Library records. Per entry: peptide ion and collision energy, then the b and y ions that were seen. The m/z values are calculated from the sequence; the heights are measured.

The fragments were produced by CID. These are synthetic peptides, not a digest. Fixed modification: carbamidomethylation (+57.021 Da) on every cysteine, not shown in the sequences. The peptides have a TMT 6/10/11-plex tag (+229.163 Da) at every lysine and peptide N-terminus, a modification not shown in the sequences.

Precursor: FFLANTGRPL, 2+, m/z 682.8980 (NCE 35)
mz:229.15, int:60, ann:y2
mz:329.19, int:110, ann:y6 2+
mz:377.24, int:120, ann:b1
mz:385.26, int:10, ann:y3
mz:442.28, int:100, ann:y4
mz:524.31, int:170, ann:b2
mz:543.32, int:40, ann:y5
mz:568.82, int:999, ann:b8 2+
mz:617.35, int:280, ann:b9 2+
mz:637.39, int:210, ann:b3
mz:657.37, int:100, ann:y6
mz:708.43, int:130, ann:b4
mz:728.40, int:170, ann:y7
mz:822.47, int:100, ann:b5
mz:841.49, int:140, ann:y8
mz:923.52, int:190, ann:b6
mz:980.54, int:60, ann:b7
mz:988.56, int:260, ann:y9
mz:1136.64, int:90, ann:b8

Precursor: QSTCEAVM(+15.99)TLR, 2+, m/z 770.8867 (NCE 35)
mz:288.20, int:127, ann:y2
mz:358.23, int:535, ann:b1
mz:389.25, int:127, ann:y3
mz:418.22, int:56, ann:y7 2+
mz:445.26, int:239, ann:b2
mz:536.29, int:98, ann:y4
mz:546.31, int:183, ann:b3
mz:592.28, int:28, ann:y10 2+
mz:635.35, int:70, ann:y5
mz:706.39, int:605, ann:y6
mz:835.43, int:900, ann:y7
mz:906.42, int:647, ann:b6
mz:995.46, int:127, ann:y8
mz:1005.49, int:999, ann:b7
mz:1096.51, int:127, ann:y9
mz:1152.52, int:183, ann:b8
mz:1183.54, int:478, ann:y10
mz:1253.57, int:98, ann:b9
mz:1366.65, int:141, ann:b10

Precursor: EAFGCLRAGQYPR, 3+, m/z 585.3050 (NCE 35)
mz:175.12, int:25, ann:y1
mz:272.17, int:75, ann:y2
mz:359.21, int:125, ann:b1
mz:430.25, int:125, ann:b2
mz:435.24, int:75, ann:y3
mz:480.77, int:75, ann:y8 2+
mz:532.28, int:225, ann:b7 2+
mz:560.79, int:400, ann:y9 2+
mz:563.29, int:999, ann:y4
mz:577.32, int:125, ann:b3
mz:596.31, int:50, ann:b9 2+
mz:620.32, int:275, ann:y5
mz:634.34, int:200, ann:b4
mz:660.34, int:749, ann:b10 2+
mz:662.83, int:100, ann:y11 2+
mz:691.35, int:549, ann:y6
mz:698.35, int:524, ann:y12 2+
mz:741.87, int:824, ann:b11 2+
mz:790.40, int:275, ann:b12 2+
mz:794.37, int:225, ann:b5
mz:907.45, int:75, ann:b6